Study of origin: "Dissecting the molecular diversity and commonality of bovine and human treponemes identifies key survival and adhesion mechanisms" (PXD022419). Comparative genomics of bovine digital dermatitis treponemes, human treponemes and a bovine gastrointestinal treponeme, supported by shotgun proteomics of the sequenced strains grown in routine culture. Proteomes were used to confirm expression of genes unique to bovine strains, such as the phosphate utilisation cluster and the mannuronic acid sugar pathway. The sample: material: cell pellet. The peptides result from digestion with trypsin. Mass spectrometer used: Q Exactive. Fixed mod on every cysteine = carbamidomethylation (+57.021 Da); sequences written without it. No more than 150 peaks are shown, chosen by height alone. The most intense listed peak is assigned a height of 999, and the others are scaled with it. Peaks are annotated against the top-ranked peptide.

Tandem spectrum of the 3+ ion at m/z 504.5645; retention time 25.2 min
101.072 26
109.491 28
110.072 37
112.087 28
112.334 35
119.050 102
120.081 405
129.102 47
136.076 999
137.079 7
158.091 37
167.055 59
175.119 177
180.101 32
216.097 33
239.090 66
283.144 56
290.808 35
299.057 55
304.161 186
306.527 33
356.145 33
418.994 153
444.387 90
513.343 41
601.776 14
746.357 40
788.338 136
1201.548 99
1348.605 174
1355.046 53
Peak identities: 175.119 -> y1 +R | 304.161 -> y2 +E | 788.338 -> y6 | 1201.548 -> y9 +QRE | 1348.605 -> y10 +F | 158.091 -> y1-NH3 | 283.144 -> a2 | 356.145 -> int EPE | 101.072 -> immonium Q | 112.087 -> immonium R-NH3 | 120.081 -> immonium F | 136.076 -> immonium Y | 137.079 -> immonium Y+i
Sequences that fit:
* YFQREPEEEER (prob. 0.99)
PTMs: none
Chemical formula: C65H94N18O24
Theoretical neutral mass: 1510.6688 Da
Precursor mass error: +1.9 ppm
Explained intensity: 71%
Bond coverage: 5 of 10
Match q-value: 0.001
Order not fixed by the main ion series: Q3-E5, P6-E9